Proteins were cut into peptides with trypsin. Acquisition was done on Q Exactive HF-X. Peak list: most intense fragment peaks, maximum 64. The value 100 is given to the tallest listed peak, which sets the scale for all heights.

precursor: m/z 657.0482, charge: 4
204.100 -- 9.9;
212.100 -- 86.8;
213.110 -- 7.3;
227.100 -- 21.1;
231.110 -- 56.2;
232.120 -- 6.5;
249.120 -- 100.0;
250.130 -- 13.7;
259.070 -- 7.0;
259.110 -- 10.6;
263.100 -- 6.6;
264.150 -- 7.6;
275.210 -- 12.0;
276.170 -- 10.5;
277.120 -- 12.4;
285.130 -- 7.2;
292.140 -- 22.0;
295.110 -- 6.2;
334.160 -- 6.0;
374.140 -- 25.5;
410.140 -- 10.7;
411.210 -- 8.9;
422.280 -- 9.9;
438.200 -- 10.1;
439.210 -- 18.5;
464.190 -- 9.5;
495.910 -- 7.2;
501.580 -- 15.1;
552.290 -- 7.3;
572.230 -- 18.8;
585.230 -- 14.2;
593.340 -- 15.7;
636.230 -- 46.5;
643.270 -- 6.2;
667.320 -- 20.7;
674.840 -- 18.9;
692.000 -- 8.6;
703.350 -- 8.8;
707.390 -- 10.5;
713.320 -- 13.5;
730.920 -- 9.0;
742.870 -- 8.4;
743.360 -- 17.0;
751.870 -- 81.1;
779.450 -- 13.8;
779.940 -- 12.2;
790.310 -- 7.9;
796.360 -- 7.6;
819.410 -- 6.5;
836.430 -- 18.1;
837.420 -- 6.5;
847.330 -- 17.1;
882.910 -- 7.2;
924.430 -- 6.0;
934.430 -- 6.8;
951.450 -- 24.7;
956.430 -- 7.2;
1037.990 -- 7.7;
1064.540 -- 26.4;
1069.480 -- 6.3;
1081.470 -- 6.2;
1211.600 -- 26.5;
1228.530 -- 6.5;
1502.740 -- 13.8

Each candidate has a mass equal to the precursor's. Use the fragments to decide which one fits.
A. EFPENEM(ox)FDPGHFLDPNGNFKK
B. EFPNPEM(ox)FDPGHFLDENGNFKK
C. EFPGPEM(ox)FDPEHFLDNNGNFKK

B (EFPNPEM(ox)FDPGHFLDENGNFKK).

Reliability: firm
Matched peaks:
249.120 a2
259.110 b2-H2O
275.210 y2
276.170 int. FK
277.120 b2
292.140 int. PGH
295.110 int. M(ox)F
374.140 int. PEM(ox)
410.140 int. M(ox)FD
422.280 y3
438.200 int. PNPE
439.210 int. PGHF
501.580 y13^3
552.290 int. PGHFL
585.230 int. PNPEM(ox)
593.340 y5
636.230 int. PEM(ox)FD
667.320 int. PGHFLD
674.840 y11^2
703.350 y12^2
707.390 y6
713.320 y18^3
742.870 y13-H2O^2
743.360 y13-NH3^2
751.870 y13^2
819.410 y7-NH3
836.430 y7
882.910 y15^2
934.430 y8-NH3
951.450 y8
956.430 y16^2
1064.540 y9
1069.480 y18^2
1211.600 y10
1502.740 y13